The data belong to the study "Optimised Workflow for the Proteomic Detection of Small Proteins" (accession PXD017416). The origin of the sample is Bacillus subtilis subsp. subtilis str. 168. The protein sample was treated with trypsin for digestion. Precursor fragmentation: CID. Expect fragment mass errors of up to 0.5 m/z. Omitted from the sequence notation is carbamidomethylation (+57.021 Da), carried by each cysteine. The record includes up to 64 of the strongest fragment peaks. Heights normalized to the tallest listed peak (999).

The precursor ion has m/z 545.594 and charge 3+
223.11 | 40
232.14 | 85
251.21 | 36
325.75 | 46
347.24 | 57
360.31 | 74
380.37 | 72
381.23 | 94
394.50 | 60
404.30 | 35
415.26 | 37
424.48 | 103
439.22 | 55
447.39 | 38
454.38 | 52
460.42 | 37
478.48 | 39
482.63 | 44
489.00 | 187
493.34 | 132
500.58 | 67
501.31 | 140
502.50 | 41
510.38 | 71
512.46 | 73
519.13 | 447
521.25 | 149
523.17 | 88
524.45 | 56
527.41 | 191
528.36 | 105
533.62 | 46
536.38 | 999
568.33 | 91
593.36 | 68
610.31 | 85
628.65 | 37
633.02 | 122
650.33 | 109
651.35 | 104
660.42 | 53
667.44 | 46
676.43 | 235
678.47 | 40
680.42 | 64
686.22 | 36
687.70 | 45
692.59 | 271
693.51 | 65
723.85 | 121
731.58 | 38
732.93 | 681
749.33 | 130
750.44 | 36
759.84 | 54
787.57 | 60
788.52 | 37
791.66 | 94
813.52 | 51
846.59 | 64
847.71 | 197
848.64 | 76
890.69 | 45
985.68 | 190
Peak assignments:
- y_2 +GR, 232.14
- y_3 +D, 347.24
- y_4 +G, 404.30
- y_6 +MN(deam), 650.33
- y_8(2+) +KE, 454.38
- y_10(2+) +VE, 568.33
- y_11(2+) +E, 633.02
- y_12(2+) +S, 676.43
- y_13(2+) +I, 732.93
- y_13(3+), 489.00
- b_9, 985.68
- b_9(2+), 493.34
- y_5-18, 501.31
- y_7-18(2+), 381.23
- y_13-18(2+), 723.85
- y_5 or y_9(2+), 519.13
- y_5-18 13C, 502.50
Interpretation: AVISEVEKEMN(deam)GDGR
How sure: 0.98
Molecular formula: C66H111N19O27S | Monoisotopic mass: 1633.7618 Da | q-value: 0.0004 | From protein: Phosphoglucosamine mutase (glmM, O34824) | Location: 392-406 | Observed mass: 1633.760 Da